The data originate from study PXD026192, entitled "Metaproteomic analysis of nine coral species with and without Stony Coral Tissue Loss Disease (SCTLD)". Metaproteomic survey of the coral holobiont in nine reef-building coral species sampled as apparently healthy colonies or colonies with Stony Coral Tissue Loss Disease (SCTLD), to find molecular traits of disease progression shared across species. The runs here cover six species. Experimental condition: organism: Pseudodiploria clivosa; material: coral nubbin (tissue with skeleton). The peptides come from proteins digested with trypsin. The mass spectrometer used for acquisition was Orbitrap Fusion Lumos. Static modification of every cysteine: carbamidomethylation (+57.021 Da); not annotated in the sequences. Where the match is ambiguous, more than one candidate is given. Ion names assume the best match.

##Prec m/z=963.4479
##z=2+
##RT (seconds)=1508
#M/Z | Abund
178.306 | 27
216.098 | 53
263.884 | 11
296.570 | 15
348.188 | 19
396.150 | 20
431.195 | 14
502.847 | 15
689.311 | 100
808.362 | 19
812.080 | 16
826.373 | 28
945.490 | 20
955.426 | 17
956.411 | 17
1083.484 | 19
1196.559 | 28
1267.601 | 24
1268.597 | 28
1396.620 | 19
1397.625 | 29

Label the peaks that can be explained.
348.188 -> y(3) +SNK; 689.311 -> y(6) +PED; 826.373 -> y(7) +H; 955.426 -> y(8) +E; 1083.484 -> y(9) +Q; 1196.559 -> y(10) +I; 1267.601 -> y(11) +A; 1396.620 -> y(12) +E; 216.098 -> b(2) +TN; 431.195 -> b(5) +AGS; 808.362 -> y(7)-H2O; 1268.597 -> y(11) M+1; 1397.625 -> y(12) M+1

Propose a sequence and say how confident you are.
TNAGSVEAIQEHPEDSNK
Estimated probability: 99%

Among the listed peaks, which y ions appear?
y3, y6, y7, y8, y9, y10, y11 and y12.

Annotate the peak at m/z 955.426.
Identity of m/z 955.426: y(8) - the last 8 residues (EHPEDSNK), charge 1+.